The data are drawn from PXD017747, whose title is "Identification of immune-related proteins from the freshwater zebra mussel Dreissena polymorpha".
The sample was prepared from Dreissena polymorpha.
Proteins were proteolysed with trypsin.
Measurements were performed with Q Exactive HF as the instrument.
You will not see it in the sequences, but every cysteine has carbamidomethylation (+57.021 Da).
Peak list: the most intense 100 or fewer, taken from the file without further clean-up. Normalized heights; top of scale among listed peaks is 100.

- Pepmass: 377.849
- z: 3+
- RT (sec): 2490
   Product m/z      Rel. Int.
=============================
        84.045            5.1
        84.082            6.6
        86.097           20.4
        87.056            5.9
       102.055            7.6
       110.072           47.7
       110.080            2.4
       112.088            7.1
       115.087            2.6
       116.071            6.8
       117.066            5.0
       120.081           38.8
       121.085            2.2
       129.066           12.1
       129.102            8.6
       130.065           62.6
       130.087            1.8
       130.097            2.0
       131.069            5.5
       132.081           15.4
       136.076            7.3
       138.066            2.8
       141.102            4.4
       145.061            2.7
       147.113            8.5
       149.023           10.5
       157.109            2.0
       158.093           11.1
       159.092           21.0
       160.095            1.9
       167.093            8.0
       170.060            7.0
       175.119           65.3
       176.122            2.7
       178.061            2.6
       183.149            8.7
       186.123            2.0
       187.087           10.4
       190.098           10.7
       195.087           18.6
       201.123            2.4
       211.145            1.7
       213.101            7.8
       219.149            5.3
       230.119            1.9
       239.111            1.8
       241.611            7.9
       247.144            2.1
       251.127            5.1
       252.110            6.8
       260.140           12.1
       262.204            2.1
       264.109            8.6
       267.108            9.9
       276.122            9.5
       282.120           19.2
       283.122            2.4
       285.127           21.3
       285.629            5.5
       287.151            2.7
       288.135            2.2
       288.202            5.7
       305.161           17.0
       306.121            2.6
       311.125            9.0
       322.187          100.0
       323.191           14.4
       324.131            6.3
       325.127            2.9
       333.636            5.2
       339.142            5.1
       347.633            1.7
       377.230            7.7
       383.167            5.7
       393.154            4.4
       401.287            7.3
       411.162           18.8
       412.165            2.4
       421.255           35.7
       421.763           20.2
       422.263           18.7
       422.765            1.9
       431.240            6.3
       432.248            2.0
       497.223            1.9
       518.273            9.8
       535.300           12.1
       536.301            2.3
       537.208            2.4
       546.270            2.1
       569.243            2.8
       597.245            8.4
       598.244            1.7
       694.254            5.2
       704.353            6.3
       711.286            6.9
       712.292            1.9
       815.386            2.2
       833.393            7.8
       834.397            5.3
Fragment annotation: E-H2O immonium (84.045), N immonium (87.056), E immonium (102.055), H immonium (110.072), R-NH3 immonium (112.088), a2 (117.066), F immonium (120.081), F immonium+i (121.085), b2 (145.061), y1-H2O (157.109), y1-NH3 (158.093), W immonium (159.092), W immonium+i (160.095), int. GH-CO (167.093), y1 (175.119), y1+i (176.122), int. GH (195.087), int. VF-CO (219.149), int. VF (247.144), b3-H2O (264.109), int. HE (267.108), b3 (282.120), b3+i (283.122), y2-NH3 (305.161), int. GHE-H2O (306.121), y2 (322.187), y2+i (323.191), int. GHE (324.131), b6-NH3(2+) (347.633), a4 (383.167), b4-H2O (393.154), b4 (411.162), b4+i (412.165), y3 (421.255), y3+i (422.263), y4-NH3 (518.273), y4 (535.300), y4+i (536.301), b5 (597.245), b5+i (598.244), b6-NH3 (694.254), y5-NH3 (704.353), b6 (711.286), b6+i (712.292), y6-NH3 (833.393), y6-NH3+i (834.397)
Suggested sequence: SGHEWNVFR
Estimated confidence: confident
PTMs: none | Elemental formula: C51H70N16O14 | Monoisotopic mass: 1130.5257 Da | Order not shown by the fragments: S1-G2